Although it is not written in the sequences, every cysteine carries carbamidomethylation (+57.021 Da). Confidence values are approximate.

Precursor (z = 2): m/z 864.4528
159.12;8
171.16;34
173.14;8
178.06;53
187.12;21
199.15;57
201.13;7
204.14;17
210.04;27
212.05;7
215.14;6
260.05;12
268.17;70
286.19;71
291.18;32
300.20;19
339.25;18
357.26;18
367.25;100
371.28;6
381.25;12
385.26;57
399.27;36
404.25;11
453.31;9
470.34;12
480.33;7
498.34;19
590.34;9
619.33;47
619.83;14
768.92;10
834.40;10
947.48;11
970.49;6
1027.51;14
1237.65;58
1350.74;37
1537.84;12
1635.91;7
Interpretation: LERETFQVLNMYGK
Confidence: 0.90
Modified residues: none | Calculated monoisotopic mass: 1726.8712 Da | Mass error: +11.5 ppm | Explained intensity: 23% | Bond coverage: 4 of 13 | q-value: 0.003 | From protein: Transcription elongation factor SPT5 (SUPT5H, A0A8C0SID0) | Protein's organism: Canis lupus
Assigned peaks: 187.12 [y2-NH3]; 204.14 [y2]; 215.14 [a2]; 367.25 [y3]; 371.28 [a3]; 381.25 [b3-H2O]; 399.27 [b3]; 480.33 [y4-H2O]; 498.34 [y4]

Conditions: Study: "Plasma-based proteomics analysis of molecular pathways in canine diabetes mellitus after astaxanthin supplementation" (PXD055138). Taxonomy: Canis lupus familiaris. Sample conditions: material: blood plasma (pooled within group); health: diabetes mellitus; time: day 0; method: nano-LC C18, positive mode, Q-TOF compact, label-free. Peptides were produced with trypsin as the protease. Expect fragment mass errors of up to 0.5 m/z.